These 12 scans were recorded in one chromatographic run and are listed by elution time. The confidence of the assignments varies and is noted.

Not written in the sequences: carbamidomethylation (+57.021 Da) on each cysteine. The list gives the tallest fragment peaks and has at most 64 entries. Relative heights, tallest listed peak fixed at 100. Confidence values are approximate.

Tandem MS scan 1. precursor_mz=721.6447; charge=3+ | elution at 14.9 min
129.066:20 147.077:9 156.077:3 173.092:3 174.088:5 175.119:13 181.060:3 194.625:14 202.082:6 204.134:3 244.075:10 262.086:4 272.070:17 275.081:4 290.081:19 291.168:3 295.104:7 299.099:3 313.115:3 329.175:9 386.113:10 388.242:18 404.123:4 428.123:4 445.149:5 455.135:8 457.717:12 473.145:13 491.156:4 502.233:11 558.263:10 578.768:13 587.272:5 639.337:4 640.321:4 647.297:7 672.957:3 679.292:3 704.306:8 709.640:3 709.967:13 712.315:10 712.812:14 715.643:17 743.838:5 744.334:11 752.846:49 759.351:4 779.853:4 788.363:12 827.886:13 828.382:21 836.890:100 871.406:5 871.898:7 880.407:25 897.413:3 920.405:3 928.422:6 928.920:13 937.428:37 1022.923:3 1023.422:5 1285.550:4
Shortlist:
#1 ECNSPAPNHGGQPCPGDGRR (99%)
Theoretical neutral mass: 2161.9130 Da; Share of listed intensity explained: 74%; Measured neutral mass: 2161.912 Da; Stretches of unproven order: E1-C2, P7-N8, G10-Q12, P13-C14, P15-D17, G18-R19
Peak assignments:
129.066 20 ?
147.077 9 ?
156.077 3 ?
173.092 3 ?
174.088 5 internal NS-28
175.119 13 y1
181.060 3 ?
194.625 14 y3(2+)
202.082 6 internal NS
204.134 3 ?
244.075 10 ?
262.086 4 a2
272.070 17 b2-18
275.081 4 internal CN
290.081 19 b2
291.168 3 ?
295.104 7 ?
299.099 3 ?
313.115 3 ?
329.175 9 y6(2+)
386.113 10 b3-18
388.242 18 y3
404.123 4 b3
428.123 4 ?
445.149 5 ?
455.135 8 ?
457.717 12 y8(2+)
473.145 13 b4-18
491.156 4 b4
502.233 11 ?
558.263 10 ?
578.768 13 y11(2+)
587.272 5 y17(3+)
639.337 4 y6-18
640.321 4 y6-17
647.297 7 y12(2+)
672.957 3 ?
679.292 3 ?
704.306 8 ?
709.640 3 ?
709.967 13 ?
712.315 10 ?
712.812 14 ?
715.643 17 precursor-18(3+)
743.838 5 y14-18(2+)
744.334 11 y14-17(2+)
752.846 49 y14(2+)
759.351 4 ?
779.853 4 y15-17(2+)
788.363 12 y15(2+)
827.886 13 y16-18(2+)
828.382 21 y16-17(2+)
836.890 100 y16(2+)
871.406 5 y17-18(2+)
871.898 7 y17-17(2+)
880.407 25 y17(2+)
897.413 3 ?
920.405 3 ?
928.422 6 y18-18(2+)
928.920 13 y18-17(2+)
937.428 37 y18(2+)
1022.923 3 ?
1023.422 5 ?
1285.550 4 ?

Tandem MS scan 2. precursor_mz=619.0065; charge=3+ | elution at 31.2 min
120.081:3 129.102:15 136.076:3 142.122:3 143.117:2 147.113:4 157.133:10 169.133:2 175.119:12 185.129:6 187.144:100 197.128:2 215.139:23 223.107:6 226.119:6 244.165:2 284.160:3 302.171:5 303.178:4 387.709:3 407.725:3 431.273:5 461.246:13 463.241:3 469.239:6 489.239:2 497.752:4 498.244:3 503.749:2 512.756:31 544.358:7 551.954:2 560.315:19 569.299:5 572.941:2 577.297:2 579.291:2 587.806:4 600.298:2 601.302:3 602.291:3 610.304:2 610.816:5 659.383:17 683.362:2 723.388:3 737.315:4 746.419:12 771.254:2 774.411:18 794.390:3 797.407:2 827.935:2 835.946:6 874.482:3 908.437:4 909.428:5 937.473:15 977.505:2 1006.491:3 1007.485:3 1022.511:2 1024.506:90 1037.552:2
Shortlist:
#1 LAPQKTDLNQSVVGQTR (99%)
Theoretical neutral mass: 1853.9959 Da; Share of listed intensity explained: 19%; Measured neutral mass: 1853.998 Da; Stretches of unproven order: L1-A2, P3-Q4, K5-N9, G14-T16
Peak assignments:
120.081 3 ?
129.102 15 ?
136.076 3 ?
142.122 3 ?
143.117 2 ?
147.113 4 ?
157.133 10 a2
169.133 2 ?
175.119 12 y1
185.129 6 b2
187.144 100 ?
197.128 2 ?
215.139 23 ?
223.107 6 ?
226.119 6 ?
244.165 2 ?
284.160 3 ?
302.171 5 ?
303.178 4 ?
387.709 3 ?
407.725 3 ?
431.273 5 ?
461.246 13 y4
463.241 3 ?
469.239 6 ?
489.239 2 ?
497.752 4 ?
498.244 3 ?
503.749 2 ?
512.756 31 ?
544.358 7 ?
551.954 2 ?
560.315 19 y5
569.299 5 ?
572.941 2 ?
577.297 2 ?
579.291 2 ?
587.806 4 ?
600.298 2 y11-17(2+)
601.302 3 ?
602.291 3 ?
610.304 2 ?
610.816 5 ?
659.383 17 y6
683.362 2 ?
723.388 3 y13(2+)
737.315 4 ?
746.419 12 y7
771.254 2 ?
774.411 18 ?
794.390 3 ?
797.407 2 ?
827.935 2 ?
835.946 6 y15(2+)
874.482 3 y8
908.437 4 ?
909.428 5 ?
937.473 15 ?
977.505 2 ?
1006.491 3 ?
1007.485 3 ?
1022.511 2 ?
1024.506 90 ?
1037.552 2 ?

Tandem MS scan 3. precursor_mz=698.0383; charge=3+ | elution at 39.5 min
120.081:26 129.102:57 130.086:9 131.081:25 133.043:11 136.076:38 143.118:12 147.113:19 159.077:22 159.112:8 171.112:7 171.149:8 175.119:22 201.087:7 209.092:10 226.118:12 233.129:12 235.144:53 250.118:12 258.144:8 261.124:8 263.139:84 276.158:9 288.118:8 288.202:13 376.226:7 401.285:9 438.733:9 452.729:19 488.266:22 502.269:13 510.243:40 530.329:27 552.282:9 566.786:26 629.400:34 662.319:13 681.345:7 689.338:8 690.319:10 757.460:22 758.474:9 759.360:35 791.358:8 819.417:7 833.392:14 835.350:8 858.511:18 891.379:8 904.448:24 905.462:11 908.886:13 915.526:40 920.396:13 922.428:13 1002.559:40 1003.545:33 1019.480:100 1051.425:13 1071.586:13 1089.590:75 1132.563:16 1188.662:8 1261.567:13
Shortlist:
#1 NKGKEFEAVSSGTQVEIIR (98%)
Theoretical neutral mass: 2091.0960 Da; Share of listed intensity explained: 32%; Measured neutral mass: 2091.093 Da; Stretches of unproven order: N1-A8
Peak assignments:
120.081 26 imm. F
129.102 57 ?
130.086 9 ?
131.081 25 ?
133.043 11 ?
136.076 38 ?
143.118 12 ?
147.113 19 ?
159.077 22 ?
159.112 8 ?
171.112 7 ?
171.149 8 ?
175.119 22 y1
201.087 7 ?
209.092 10 ?
226.118 12 b2-17
233.129 12 ?
235.144 53 ?
250.118 12 ?
258.144 8 internal AVS
261.124 8 ?
263.139 84 ?
276.158 9 ?
288.118 8 ?
288.202 13 y2
376.226 7 ?
401.285 9 y3
438.733 9 ?
452.729 19 b8(2+)
488.266 22 ?
502.269 13 b9(2+)
510.243 40 ?
530.329 27 y4
552.282 9 ?
566.786 26 ?
629.400 34 y5
662.319 13 ?
681.345 7 ?
689.338 8 ?
690.319 10 ?
757.460 22 y6
758.474 9 ?
759.360 35 ?
791.358 8 ?
819.417 7 ?
833.392 14 ?
835.350 8 ?
858.511 18 y7
891.379 8 ?
904.448 24 b8
905.462 11 ?
908.886 13 ?
915.526 40 y8
920.396 13 ?
922.428 13 ?
1002.559 40 y9
1003.545 33 ?
1019.480 100 ?
1051.425 13 ?
1071.586 13 y10-18
1089.590 75 y10
1132.563 16 ?
1188.662 8 y11
1261.567 13 ?

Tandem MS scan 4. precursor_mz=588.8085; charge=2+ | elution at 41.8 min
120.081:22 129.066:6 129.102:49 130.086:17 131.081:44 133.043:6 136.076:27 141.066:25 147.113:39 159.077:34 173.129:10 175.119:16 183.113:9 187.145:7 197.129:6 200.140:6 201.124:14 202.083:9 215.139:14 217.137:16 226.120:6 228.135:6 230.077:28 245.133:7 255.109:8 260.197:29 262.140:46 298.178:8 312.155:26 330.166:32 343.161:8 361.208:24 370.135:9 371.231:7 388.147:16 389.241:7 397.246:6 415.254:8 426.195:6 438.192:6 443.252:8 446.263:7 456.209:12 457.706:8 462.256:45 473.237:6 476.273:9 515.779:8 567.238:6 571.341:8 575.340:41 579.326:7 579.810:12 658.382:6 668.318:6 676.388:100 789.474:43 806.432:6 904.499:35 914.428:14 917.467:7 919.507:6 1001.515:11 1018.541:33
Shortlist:
#1 GTNDLTLTVDK (99%)
Theoretical neutral mass: 1175.6034 Da; Share of listed intensity explained: 73%; Measured neutral mass: 1175.602 Da; Stretches of unproven order: G1-T2
Peak assignments:
120.081 22 ?
129.066 6 ?
129.102 49 y1-18
130.086 17 y1-17
131.081 44 a2
133.043 6 ?
136.076 27 ?
141.066 25 b2-18
147.113 39 y1
159.077 34 b2
173.129 10 internal TV-28
175.119 16 ?
183.113 9 internal TV-18
187.145 7 internal LT-28
197.129 6 internal LT-18
200.140 6 ?
201.124 14 internal TV
202.083 9 internal ND-28
215.139 14 internal LT
217.137 16 ?
226.120 6 ?
228.135 6 ?
230.077 28 internal ND
245.133 7 ?
255.109 8 b3-18
260.197 29 ?
262.140 46 y2
298.178 8 ?
312.155 26 internal DLT-18
330.166 32 internal DLT
343.161 8 internal NDL
361.208 24 y3
370.135 9 b4-18
371.231 7 ?
388.147 16 b4
389.241 7 ?
397.246 6 ?
415.254 8 internal TLTV
426.195 6 ?
438.192 6 ?
443.252 8 internal DLTL
446.263 7 ?
456.209 12 ?
457.706 8 ?
462.256 45 y4
473.237 6 ?
476.273 9 ?
515.779 8 ?
567.238 6 ?
571.341 8 ?
575.340 41 y5
579.326 7 ?
579.810 12 precursor-18(2+)
658.382 6 y6-18
668.318 6 ?
676.388 100 y6
789.474 43 y7
806.432 6 ?
904.499 35 y8
914.428 14 ?
917.467 7 ?
919.507 6 ?
1001.515 11 y9-17
1018.541 33 y9

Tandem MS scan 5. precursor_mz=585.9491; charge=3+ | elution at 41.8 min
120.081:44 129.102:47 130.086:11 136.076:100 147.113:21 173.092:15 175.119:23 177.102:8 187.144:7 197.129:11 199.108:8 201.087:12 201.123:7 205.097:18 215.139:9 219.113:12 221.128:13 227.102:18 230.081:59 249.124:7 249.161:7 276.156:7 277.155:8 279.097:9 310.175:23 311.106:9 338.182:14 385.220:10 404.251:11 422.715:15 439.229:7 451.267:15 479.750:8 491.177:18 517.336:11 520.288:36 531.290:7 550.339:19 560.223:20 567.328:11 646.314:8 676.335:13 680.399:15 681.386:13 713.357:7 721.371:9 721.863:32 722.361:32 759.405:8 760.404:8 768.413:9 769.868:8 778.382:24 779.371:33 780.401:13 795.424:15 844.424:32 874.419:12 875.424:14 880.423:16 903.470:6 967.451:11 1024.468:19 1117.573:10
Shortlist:
#1 AEISRDDSNSMVYLR (90%)
Theoretical neutral mass: 1754.8257 Da; Share of listed intensity explained: 22%; Protein match: Ig-like domain-containing protein (A0A8P4JX73); Residues: 88-102; Organism: Dicentrarchus labrax; Measured neutral mass: 1754.825 Da; Stretches of unproven order: A1-E2, I3-N9, Y13-L14
Peak assignments:
120.081 44 ?
129.102 47 ?
130.086 11 ?
136.076 100 imm. Y
147.113 21 ?
173.092 15 a2
175.119 23 y1
177.102 8 ?
187.144 7 ?
197.129 11 ?
199.108 8 ?
201.087 12 b2
201.123 7 ?
205.097 18 ?
215.139 9 ?
219.113 12 ?
221.128 13 ?
227.102 18 ?
230.081 59 ?
249.124 7 ?
249.161 7 ?
276.156 7 ?
277.155 8 ?
279.097 9 ?
310.175 23 ?
311.106 9 ?
338.182 14 ?
385.220 10 ?
404.251 11 ?
422.715 15 ?
439.229 7 ?
451.267 15 y3
479.750 8 ?
491.177 18 ?
517.336 11 ?
520.288 36 ?
531.290 7 ?
550.339 19 y4
560.223 20 ?
567.328 11 ?
646.314 8 ?
676.335 13 ?
680.399 15 ?
681.386 13 y5
713.357 7 ?
721.371 9 ?
721.863 32 ?
722.361 32 ?
759.405 8 ?
760.404 8 ?
768.413 9 y6
769.868 8 y13-17(2+)
778.382 24 y13(2+)
779.371 33 ?
780.401 13 ?
795.424 15 ?
844.424 32 ?
874.419 12 ?
875.424 14 ?
880.423 16 ?
903.470 6 ?
967.451 11 ?
1024.468 19 ?
1117.573 10 ?
Probably mixed in: FGSTGSDPTFR, 2+, precursor 586.27. Ions: 205.097 [b2], 520.288 [y4], 779.371 [y7], 880.423 [y8], 967.451 [y9], 1024.468 [y10]

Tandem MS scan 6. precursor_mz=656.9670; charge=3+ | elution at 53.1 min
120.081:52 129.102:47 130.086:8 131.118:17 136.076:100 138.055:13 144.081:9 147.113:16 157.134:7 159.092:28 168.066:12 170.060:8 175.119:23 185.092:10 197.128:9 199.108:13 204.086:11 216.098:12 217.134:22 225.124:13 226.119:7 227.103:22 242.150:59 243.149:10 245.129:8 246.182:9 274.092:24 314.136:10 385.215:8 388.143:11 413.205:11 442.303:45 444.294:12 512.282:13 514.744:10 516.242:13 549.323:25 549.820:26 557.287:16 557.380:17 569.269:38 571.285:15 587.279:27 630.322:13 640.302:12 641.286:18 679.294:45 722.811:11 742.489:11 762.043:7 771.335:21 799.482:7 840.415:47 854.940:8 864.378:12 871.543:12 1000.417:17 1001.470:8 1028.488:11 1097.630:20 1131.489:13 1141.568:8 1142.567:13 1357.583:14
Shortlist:
#1 IQWPSPEMCPACHTVR (90%)
Theoretical neutral mass: 1967.8804 Da; Share of listed intensity explained: 25%; Protein match: Sulfhydryl oxidase (qsox1, A0A8C4HSY1); Residues: 507-522; Organism: Dicentrarchus labrax; Measured neutral mass: 1967.879 Da; Stretches of unproven order: I1-Q2, P6-E7, M8-C9, P10-V15
Peak assignments:
120.081 52 ?
129.102 47 ?
130.086 8 ?
131.118 17 ?
136.076 100 ?
138.055 13 ?
144.081 9 ?
147.113 16 ?
157.134 7 ?
159.092 28 imm. W
168.066 12 ?
170.060 8 ?
175.119 23 y1
185.092 10 ?
197.128 9 ?
199.108 13 ?
204.086 11 ?
216.098 12 ?
217.134 22 ?
225.124 13 b2-17
226.119 7 ?
227.103 22 ?
242.150 59 b2
243.149 10 ?
245.129 8 ?
246.182 9 ?
274.092 24 ?
314.136 10 internal SPE
385.215 8 ?
388.143 11 ?
413.205 11 ?
442.303 45 ?
444.294 12 ?
512.282 13 ?
514.744 10 ?
516.242 13 ?
549.323 25 ?
549.820 26 ?
557.287 16 ?
557.380 17 ?
569.269 38 ?
571.285 15 ?
587.279 27 ?
630.322 13 ?
640.302 12 ?
641.286 18 ?
679.294 45 y11(2+)
722.811 11 y12(2+)
742.489 11 ?
762.043 7 ?
771.335 21 y13(2+)
799.482 7 ?
840.415 47 y7
854.940 8 ?
864.378 12 y14(2+)
871.543 12 ?
1000.417 17 ?
1001.470 8 ?
1028.488 11 ?
1097.630 20 ?
1131.489 13 y9
1141.568 8 ?
1142.567 13 ?
1357.583 14 y11

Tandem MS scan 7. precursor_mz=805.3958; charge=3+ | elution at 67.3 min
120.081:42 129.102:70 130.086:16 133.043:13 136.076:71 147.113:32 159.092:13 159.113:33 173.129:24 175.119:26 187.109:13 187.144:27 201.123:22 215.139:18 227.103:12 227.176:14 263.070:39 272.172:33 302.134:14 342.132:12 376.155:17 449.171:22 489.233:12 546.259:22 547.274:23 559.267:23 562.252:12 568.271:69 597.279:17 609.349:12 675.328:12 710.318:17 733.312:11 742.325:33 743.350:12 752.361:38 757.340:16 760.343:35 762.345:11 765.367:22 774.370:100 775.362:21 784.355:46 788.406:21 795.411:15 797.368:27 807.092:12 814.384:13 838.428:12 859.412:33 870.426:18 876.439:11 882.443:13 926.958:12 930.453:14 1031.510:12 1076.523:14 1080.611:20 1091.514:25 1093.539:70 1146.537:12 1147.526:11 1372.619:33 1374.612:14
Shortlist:
#1 SVDM[+15.9949]IILLTDGM[+15.9949]PNSGESHLPR (99%)
Theoretical neutral mass: 2413.1617 Da; Share of listed intensity explained: 24%; Measured neutral mass: 2413.166 Da; Stretches of unproven order: S1-V2, T9-M12, P13-N14, G16-E17, S18-L20
Peak assignments:
120.081 42 ?
129.102 70 ?
130.086 16 ?
133.043 13 ?
136.076 71 ?
147.113 32 ?
159.092 13 ?
159.113 33 a2
173.129 24 ?
175.119 26 y1
187.109 13 b2
187.144 27 ?
201.123 22 ?
215.139 18 ?
227.103 12 ?
227.176 14 ?
263.070 39 ?
272.172 33 y2
302.134 14 b3
342.132 12 ?
376.155 17 internal DM[+15.9949]I
449.171 22 b4
489.233 12 ?
546.259 22 ?
547.274 23 y10(2+)
559.267 23 ?
562.252 12 b5
568.271 69 ?
597.279 17 ?
609.349 12 y5
675.328 12 ?
710.318 17 ?
733.312 11 ?
742.325 33 ?
743.350 12 ?
752.361 38 ?
757.340 16 y14(2+)
760.343 35 ?
762.345 11 ?
765.367 22 ?
774.370 100 ?
775.362 21 ?
784.355 46 ?
788.406 21 ?
795.411 15 y7
797.368 27 ?
807.092 12 ?
814.384 13 ?
838.428 12 y16-64(2+)
859.412 33 ?
870.426 18 y16(2+)
876.439 11 ?
882.443 13 y8
926.958 12 y17(2+)
930.453 14 ?
1031.510 12 ?
1076.523 14 y10-17
1080.611 20 ?
1091.514 25 ?
1093.539 70 y10
1146.537 12 ?
1147.526 11 ?
1372.619 33 ?
1374.612 14 ?

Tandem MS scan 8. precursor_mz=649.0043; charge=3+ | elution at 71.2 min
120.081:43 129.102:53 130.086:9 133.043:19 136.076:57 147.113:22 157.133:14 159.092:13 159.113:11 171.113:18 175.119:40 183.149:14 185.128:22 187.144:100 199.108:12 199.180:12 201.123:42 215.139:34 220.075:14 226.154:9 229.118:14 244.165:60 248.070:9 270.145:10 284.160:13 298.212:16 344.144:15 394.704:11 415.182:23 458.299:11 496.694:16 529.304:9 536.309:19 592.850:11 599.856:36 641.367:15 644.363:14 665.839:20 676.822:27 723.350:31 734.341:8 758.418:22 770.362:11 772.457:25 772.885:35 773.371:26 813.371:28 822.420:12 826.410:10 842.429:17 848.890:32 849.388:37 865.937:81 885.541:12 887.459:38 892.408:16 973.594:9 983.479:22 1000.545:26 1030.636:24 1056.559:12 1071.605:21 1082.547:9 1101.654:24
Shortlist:
#1 TLSVVDAVISGDDRNLDR (90%)
Theoretical neutral mass: 1943.9912 Da; Share of listed intensity explained: 25%; Measured neutral mass: 1943.991 Da; Stretches of unproven order: T1-L2, A7-D12, D13-D17
Peak assignments:
120.081 43 ?
129.102 53 ?
130.086 9 ?
133.043 19 ?
136.076 57 ?
147.113 22 ?
157.133 14 ?
159.092 13 ?
159.113 11 ?
171.113 18 ?
175.119 40 y1
183.149 14 ?
185.128 22 ?
187.144 100 a2
199.108 12 ?
199.180 12 ?
201.123 42 ?
215.139 34 b2
220.075 14 ?
226.154 9 ?
229.118 14 ?
244.165 60 ?
248.070 9 ?
270.145 10 ?
284.160 13 b3-18
298.212 16 ?
344.144 15 ?
394.704 11 y6(2+)
415.182 23 ?
458.299 11 ?
496.694 16 ?
529.304 9 ?
536.309 19 ?
592.850 11 ?
599.856 36 ?
641.367 15 ?
644.363 14 ?
665.839 20 y12(2+)
676.822 27 ?
723.350 31 y13(2+)
734.341 8 ?
758.418 22 ?
770.362 11 ?
772.457 25 ?
772.885 35 y14(2+)
773.371 26 ?
813.371 28 ?
822.420 12 y15(2+)
826.410 10 ?
842.429 17 ?
848.890 32 ?
849.388 37 ?
865.937 81 y16(2+)
885.541 12 ?
887.459 38 ?
892.408 16 ?
973.594 9 ?
983.479 22 ?
1000.545 26 ?
1030.636 24 ?
1056.559 12 ?
1071.605 21 ?
1082.547 9 ?
1101.654 24 ?

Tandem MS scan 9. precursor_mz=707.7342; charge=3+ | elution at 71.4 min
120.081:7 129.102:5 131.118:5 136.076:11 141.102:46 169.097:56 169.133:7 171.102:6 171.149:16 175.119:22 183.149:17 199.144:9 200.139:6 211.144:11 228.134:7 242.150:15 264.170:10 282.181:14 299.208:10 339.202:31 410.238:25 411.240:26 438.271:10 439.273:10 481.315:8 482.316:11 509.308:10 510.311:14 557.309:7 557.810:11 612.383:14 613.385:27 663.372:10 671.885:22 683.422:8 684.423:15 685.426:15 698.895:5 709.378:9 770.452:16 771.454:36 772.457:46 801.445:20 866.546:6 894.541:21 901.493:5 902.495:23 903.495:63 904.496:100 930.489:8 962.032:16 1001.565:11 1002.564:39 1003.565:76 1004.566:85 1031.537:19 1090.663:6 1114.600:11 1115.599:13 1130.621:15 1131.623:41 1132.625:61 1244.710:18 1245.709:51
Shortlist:
#1 VVLERPSLPVTEGEDVILR (90%)
Theoretical neutral mass: 2120.1841 Da; Share of listed intensity explained: 15%; Protein match: Ig-like domain-containing protein (LOC127359606, A0A8P4FVP1); Residues: 242-260; Organism: Dicentrarchus labrax; Measured neutral mass: 2120.181 Da; Stretches of unproven order: L3-L8, P9-V10, G13-L18
Peak assignments:
120.081 7 ?
129.102 5 ?
131.118 5 ?
136.076 11 ?
141.102 46 ?
169.097 56 ?
169.133 7 ?
171.102 6 ?
171.149 16 a2
175.119 22 y1
183.149 17 ?
199.144 9 b2
200.139 6 ?
211.144 11 ?
228.134 7 ?
242.150 15 ?
264.170 10 ?
282.181 14 ?
299.208 10 ?
339.202 31 b6-17(2+)
410.238 25 ?
411.240 26 ?
438.271 10 ?
439.273 10 ?
481.315 8 ?
482.316 11 ?
509.308 10 ?
510.311 14 ?
557.309 7 ?
557.810 11 ?
612.383 14 ?
613.385 27 ?
663.372 10 ?
671.885 22 ?
683.422 8 ?
684.423 15 ?
685.426 15 ?
698.895 5 ?
709.378 9 ?
770.452 16 ?
771.454 36 ?
772.457 46 ?
801.445 20 y7
866.546 6 a8
894.541 21 b8
901.493 5 ?
902.495 23 ?
903.495 63 ?
904.496 100 ?
930.489 8 y8
962.032 16 y17(2+)
1001.565 11 ?
1002.564 39 y18-18(2+)
1003.565 76 ?
1004.566 85 ?
1031.537 19 y9
1090.663 6 b10
1114.600 11 ?
1115.599 13 ?
1130.621 15 ?
1131.623 41 ?
1132.625 61 ?
1244.710 18 ?
1245.709 51 ?

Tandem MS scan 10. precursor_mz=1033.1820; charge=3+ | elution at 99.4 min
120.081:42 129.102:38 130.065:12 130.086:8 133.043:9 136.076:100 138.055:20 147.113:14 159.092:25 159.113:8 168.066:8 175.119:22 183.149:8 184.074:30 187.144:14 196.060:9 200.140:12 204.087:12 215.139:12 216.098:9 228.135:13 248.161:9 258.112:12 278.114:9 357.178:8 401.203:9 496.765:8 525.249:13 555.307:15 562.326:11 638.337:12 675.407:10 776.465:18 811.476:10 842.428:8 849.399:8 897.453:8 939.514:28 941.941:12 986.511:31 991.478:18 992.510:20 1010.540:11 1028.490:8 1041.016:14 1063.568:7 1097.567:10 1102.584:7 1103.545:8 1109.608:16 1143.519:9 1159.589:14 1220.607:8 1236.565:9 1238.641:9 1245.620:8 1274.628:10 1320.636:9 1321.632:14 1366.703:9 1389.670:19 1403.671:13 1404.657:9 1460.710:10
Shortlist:
#1 LRTLEDQWSIM[+15.9949]MVASEQAQFMANLIR (55%)
Measured neutral mass: 3096.524 Da
Peak assignments:
120.081 42 imm. F
129.102 38 ?
130.065 12 ?
130.086 8 ?
133.043 9 ?
136.076 100 ?
138.055 20 ?
147.113 14 ?
159.092 25 imm. W
159.113 8 ?
168.066 8 ?
175.119 22 y1
183.149 8 ?
184.074 30 ?
187.144 14 ?
196.060 9 ?
200.140 12 ?
204.087 12 ?
215.139 12 ?
216.098 9 ?
228.135 13 ?
248.161 9 ?
258.112 12 ?
278.114 9 ?
357.178 8 ?
401.203 9 ?
496.765 8 y8(2+)
525.249 13 ?
555.307 15 ?
562.326 11 ?
638.337 12 ?
675.407 10 ?
776.465 18 ?
811.476 10 ?
842.428 8 ?
849.399 8 ?
897.453 8 ?
939.514 28 ?
941.941 12 ?
986.511 31 ?
991.478 18 ?
992.510 20 y8
1010.540 11 ?
1028.490 8 y18(2+)
1041.016 14 ?
1063.568 7 y9
1097.567 10 ?
1102.584 7 ?
1103.545 8 ?
1109.608 16 ?
1143.519 9 ?
1159.589 14 ?
1220.607 8 ?
1236.565 9 ?
1238.641 9 ?
1245.620 8 ?
1274.628 10 ?
1320.636 9 y11
1321.632 14 y11 13C
1366.703 9 ?
1389.670 19 b11
1403.671 13 ?
1404.657 9 ?
1460.710 10 y13-18

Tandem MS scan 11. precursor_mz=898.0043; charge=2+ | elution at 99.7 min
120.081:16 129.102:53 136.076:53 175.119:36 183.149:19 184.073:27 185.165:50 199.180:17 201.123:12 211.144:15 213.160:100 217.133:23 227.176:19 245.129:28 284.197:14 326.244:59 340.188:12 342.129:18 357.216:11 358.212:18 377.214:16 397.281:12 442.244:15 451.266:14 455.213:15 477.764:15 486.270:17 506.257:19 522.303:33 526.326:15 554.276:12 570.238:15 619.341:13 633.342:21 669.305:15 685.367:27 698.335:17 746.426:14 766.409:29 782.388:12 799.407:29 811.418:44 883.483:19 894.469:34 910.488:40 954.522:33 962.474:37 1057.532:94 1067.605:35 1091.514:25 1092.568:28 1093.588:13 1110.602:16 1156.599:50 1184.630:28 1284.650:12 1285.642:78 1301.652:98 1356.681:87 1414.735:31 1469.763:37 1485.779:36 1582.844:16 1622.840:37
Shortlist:
#1 VLLLAEVYQFLETTR (99%)
Theoretical neutral mass: 1793.9927 Da; Share of listed intensity explained: 43%; Measured neutral mass: 1793.994 Da; Stretches of unproven order: V1-L2
Peak assignments:
120.081 16 imm. F
129.102 53 ?
136.076 53 imm. Y
175.119 36 y1
183.149 19 ?
184.073 27 ?
185.165 50 a2
199.180 17 internal LL-28
201.123 12 ?
211.144 15 ?
213.160 100 b2
217.133 23 ?
227.176 19 internal LL
245.129 28 ?
284.197 14 ?
326.244 59 b3
340.188 12 ?
342.129 18 ?
357.216 11 ?
358.212 18 ?
377.214 16 y3
397.281 12 ?
442.244 15 ?
451.266 14 ?
455.213 15 ?
477.764 15 ?
486.270 17 ?
506.257 19 y4
522.303 33 ?
526.326 15 ?
554.276 12 ?
570.238 15 ?
619.341 13 y5
633.342 21 ?
669.305 15 ?
685.367 27 ?
698.335 17 ?
746.426 14 ?
766.409 29 y6
782.388 12 ?
799.407 29 ?
811.418 44 ?
883.483 19 ?
894.469 34 y7
910.488 40 ?
954.522 33 ?
962.474 37 ?
1057.532 94 y8
1067.605 35 ?
1091.514 25 ?
1092.568 28 ?
1093.588 13 ?
1110.602 16 ?
1156.599 50 y9
1184.630 28 ?
1284.650 12 ?
1285.642 78 y10
1301.652 98 ?
1356.681 87 y11
1414.735 31 ?
1469.763 37 y12
1485.779 36 ?
1582.844 16 y13
1622.840 37 ?

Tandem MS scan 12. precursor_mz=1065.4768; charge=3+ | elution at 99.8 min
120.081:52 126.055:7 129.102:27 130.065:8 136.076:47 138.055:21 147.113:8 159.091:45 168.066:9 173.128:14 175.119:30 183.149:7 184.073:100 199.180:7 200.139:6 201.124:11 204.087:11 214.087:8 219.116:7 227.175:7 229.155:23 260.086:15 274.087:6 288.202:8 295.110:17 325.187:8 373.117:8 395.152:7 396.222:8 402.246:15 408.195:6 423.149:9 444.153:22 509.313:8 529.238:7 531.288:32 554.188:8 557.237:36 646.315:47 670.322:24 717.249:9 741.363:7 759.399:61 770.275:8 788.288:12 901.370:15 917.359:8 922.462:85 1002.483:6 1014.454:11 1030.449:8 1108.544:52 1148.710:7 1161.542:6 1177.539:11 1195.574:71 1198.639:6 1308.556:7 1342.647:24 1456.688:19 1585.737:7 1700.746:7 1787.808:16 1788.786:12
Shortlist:
#1 SGDYMYALLFM[+15.9949]VSDENFSWYLDENIR (99%)
Theoretical neutral mass: 3193.4049 Da; Share of listed intensity explained: 63%; Protein match: Hephaestin (cp, A0A8C4EIT7); Residues: 216-241; Organism: Dicentrarchus labrax; Measured neutral mass: 3193.409 Da; Stretches of unproven order: S1-D3
Peak assignments:
120.081 52 imm. F
126.055 7 ?
129.102 27 ?
130.065 8 ?
136.076 47 imm. Y
138.055 21 ?
147.113 8 ?
159.091 45 imm. W
168.066 9 ?
173.128 14 ?
175.119 30 y1
183.149 7 ?
184.073 100 ?
199.180 7 internal LL-28
200.139 6 ?
201.124 11 ?
204.087 11 ?
214.087 8 ?
219.116 7 ?
227.175 7 internal LL
229.155 23 ?
260.086 15 b3
274.087 6 ?
288.202 8 y2
295.110 17 internal YM
325.187 8 ?
373.117 8 ?
395.152 7 ?
396.222 8 ?
402.246 15 y3
408.195 6 internal LFM[+15.9949]
423.149 9 b4
444.153 22 ?
509.313 8 ?
529.238 7 ?
531.288 32 y4
554.188 8 b5
557.237 36 ?
646.315 47 y5
670.322 24 ?
717.249 9 b6
741.363 7 ?
759.399 61 y6
770.275 8 b7-18
788.288 12 b7
901.370 15 b8
917.359 8 ?
922.462 85 y7
1002.483 6 ?
1014.454 11 b9
1030.449 8 ?
1108.544 52 y8
1148.710 7 ?
1161.542 6 b10
1177.539 11 ?
1195.574 71 y9
1198.639 6 ?
1308.556 7 b11
1342.647 24 y10
1456.688 19 y11
1585.737 7 y12
1700.746 7 y13
1787.808 16 y14
1788.786 12 b16-64

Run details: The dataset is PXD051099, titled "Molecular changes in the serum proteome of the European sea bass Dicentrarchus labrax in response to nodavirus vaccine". Organism(s): Dicentrarchus labrax. Recorded for this sample: material: blood serum. Cleaved with trypsin. Spectrometer: Orbitrap Exploris 480.